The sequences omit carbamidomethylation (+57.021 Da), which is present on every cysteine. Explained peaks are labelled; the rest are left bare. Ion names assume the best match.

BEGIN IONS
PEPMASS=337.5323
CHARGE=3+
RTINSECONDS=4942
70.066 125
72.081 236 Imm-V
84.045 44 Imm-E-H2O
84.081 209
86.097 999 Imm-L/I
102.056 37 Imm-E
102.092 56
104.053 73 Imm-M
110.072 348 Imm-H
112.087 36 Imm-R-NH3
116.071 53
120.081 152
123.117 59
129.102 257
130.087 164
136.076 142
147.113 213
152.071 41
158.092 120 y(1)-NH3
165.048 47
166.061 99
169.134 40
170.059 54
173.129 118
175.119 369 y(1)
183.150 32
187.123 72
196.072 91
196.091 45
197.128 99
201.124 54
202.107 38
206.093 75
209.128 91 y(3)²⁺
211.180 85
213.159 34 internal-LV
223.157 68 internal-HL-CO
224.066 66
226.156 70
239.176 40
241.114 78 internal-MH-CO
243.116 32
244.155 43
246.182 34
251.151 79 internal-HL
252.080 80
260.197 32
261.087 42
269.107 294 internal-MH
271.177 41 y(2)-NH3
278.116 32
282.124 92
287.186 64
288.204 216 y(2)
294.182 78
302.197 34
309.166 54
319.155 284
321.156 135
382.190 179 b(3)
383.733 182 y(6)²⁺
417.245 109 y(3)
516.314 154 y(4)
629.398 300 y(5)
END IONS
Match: LMHLVELR
Confidence: very high, 99%
Elemental formula: C45H79N13O11S
Theoretical neutral mass: 1009.5743 Da
Precursor error: +0.8 ppm
Explained intensity: 53%
Bonds covered: 6 of 7
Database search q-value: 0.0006
Organism: Caenorhabditis elegans
Precursor neutral mass: 1009.575 Da

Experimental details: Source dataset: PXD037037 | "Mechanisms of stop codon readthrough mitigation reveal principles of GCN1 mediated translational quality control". Species listed for the study: Caenorhabditis elegans and Homo sapiens. Proteins were proteolysed with trypsin. Instrument: Q Exactive HF, HCD.